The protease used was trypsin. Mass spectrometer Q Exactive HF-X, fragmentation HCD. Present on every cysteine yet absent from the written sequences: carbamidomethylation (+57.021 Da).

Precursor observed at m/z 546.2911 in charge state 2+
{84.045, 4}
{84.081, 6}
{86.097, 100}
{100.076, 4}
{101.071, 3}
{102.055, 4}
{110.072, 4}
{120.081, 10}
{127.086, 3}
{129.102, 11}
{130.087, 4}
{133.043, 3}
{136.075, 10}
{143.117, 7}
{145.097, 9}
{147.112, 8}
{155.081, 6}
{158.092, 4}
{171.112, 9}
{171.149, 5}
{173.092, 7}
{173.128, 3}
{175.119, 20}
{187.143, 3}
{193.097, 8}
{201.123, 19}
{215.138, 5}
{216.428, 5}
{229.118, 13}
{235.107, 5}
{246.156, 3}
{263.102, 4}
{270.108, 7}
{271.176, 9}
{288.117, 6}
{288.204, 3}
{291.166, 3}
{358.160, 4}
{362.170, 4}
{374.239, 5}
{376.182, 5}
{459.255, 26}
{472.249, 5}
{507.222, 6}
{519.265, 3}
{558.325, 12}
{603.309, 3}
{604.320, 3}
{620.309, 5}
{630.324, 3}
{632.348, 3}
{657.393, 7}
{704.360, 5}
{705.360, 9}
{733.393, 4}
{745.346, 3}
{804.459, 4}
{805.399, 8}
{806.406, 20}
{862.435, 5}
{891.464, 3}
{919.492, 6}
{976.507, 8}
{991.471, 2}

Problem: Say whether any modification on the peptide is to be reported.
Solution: No, none to report.

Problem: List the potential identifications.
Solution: ATDFVVPASGK
Confidence: 0.99
Next best: none found

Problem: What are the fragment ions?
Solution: 84.081: imm. K-NH3; 120.081: imm. F; 129.102: y1-H2O; 130.087: y1-NH3; 145.097: a2; 147.112: y1; 155.081: b2-H2O; 173.092: b2; 270.108: b3-H2O; 288.117: b3; 291.166: y3; 362.170: int DFV; 459.255: y5; 558.325: y6; 657.393: y7; 804.459: y8; 919.492: y9

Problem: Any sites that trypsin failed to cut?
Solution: No, none.

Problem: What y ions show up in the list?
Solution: y1, y3, y5, y6, y7, y8 and y9.

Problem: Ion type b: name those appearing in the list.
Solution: b2 and b3.